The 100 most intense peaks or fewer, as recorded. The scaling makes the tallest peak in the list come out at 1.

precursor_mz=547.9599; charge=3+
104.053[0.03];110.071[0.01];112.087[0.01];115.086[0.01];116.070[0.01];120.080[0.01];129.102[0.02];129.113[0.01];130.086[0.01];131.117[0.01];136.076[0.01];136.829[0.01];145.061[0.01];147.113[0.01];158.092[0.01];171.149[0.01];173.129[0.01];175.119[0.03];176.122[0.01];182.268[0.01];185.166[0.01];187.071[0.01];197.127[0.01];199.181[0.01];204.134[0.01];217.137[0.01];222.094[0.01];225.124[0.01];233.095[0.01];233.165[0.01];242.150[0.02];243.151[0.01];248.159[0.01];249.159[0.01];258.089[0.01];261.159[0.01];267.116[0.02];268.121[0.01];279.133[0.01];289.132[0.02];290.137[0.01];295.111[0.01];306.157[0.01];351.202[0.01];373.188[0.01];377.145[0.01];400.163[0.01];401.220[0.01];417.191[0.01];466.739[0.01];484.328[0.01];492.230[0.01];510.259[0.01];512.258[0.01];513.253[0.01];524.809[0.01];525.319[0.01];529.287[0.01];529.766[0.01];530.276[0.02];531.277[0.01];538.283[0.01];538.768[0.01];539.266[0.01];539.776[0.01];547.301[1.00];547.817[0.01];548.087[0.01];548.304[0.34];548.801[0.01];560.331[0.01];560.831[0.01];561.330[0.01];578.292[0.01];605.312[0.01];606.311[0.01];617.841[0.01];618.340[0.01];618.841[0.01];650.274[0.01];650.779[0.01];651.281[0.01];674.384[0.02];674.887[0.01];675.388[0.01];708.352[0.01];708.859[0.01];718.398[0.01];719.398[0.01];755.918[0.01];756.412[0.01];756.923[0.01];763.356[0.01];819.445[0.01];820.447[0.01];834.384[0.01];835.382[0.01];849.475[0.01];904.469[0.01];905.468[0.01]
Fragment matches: y1 at 147.113, y2 at 204.134, y3 at 351.202, y7 at 849.475, y9(2+) at 524.809, y10(2+) at 560.331, y11(2+) at 617.841, y12(2+) at 674.384, y13(2+) at 755.918, b2 at 295.111, y1-H2O at 129.102, y1-NH3 at 130.086, a2 at 267.116, imm M at 104.053, imm F at 120.080, imm Y at 136.076, a2 13C at 268.121, y10(2+) 13C at 560.831, y10(2+) 13C2 at 561.330, y11(2+) 13C at 618.340, y11(2+) 13C2 at 618.841, y12(2+) 13C at 674.887, y12(2+) 13C2 at 675.388
Shortlist:
1. MYLDAAKKQEIFGK (0.99)
Precursor mass error: -1.1 ppm
Explained intensity: 9%
Bond coverage: 9 of 13
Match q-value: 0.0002
Precursor neutral mass: 1640.858 Da
Probably mixed in: GSMTLIDETK (2+, m/z 547.77): b2 at 145.061, y2 at 248.159, y4 at 492.230, y5 at 605.312, y6 at 718.398, y7 at 819.445

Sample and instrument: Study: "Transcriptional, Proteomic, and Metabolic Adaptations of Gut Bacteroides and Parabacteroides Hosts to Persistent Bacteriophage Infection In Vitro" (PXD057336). Digested with trypsin. MS/MS on Orbitrap Exploris 480, fragmentation by HCD.